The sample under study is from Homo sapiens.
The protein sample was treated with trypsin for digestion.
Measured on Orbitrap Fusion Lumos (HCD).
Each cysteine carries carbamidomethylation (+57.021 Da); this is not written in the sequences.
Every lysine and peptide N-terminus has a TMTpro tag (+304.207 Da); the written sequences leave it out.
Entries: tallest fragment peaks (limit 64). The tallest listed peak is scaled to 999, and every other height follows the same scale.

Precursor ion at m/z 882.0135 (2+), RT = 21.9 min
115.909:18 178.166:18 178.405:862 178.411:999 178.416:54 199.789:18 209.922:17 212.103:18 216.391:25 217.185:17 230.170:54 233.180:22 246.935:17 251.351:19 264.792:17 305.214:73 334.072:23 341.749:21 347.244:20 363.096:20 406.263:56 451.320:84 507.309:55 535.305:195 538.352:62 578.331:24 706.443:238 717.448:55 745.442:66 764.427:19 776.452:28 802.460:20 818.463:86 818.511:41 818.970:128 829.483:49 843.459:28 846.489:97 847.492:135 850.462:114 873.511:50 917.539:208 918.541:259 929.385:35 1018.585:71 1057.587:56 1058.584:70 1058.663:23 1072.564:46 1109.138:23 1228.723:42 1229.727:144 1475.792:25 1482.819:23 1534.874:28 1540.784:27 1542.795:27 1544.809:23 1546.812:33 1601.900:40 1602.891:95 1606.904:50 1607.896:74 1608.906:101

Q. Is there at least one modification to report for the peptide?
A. No reportable modification.

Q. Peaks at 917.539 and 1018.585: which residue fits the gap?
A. Subtraction gives 101.046, which matches the residue mass of threonine (T) (101.048).

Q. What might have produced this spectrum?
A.
1. TEPLTPNPASK - confident

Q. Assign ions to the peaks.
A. y1 at 451.320; y2 at 538.352; y4 at 706.443; y6 at 917.539; y7 at 1018.585; y9 at 1228.723; b1 at 406.263; b2 at 535.305; b4 at 745.442; b5 at 846.489; b7 at 1057.587; a2 at 507.309; a4 at 717.448; intact tag at 305.214; b7 iso1 at 1058.584

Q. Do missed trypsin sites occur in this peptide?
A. There are none.

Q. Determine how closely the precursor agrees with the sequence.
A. Theoretical m/z 882.0134; mass error +0.1 ppm.

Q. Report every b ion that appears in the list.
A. b1, b2, b4, b5 and b7.

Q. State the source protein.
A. Chromodomain-helicase-DNA-binding protein 9 (CHD9, Q3L8U1), residues 2109 to 2119.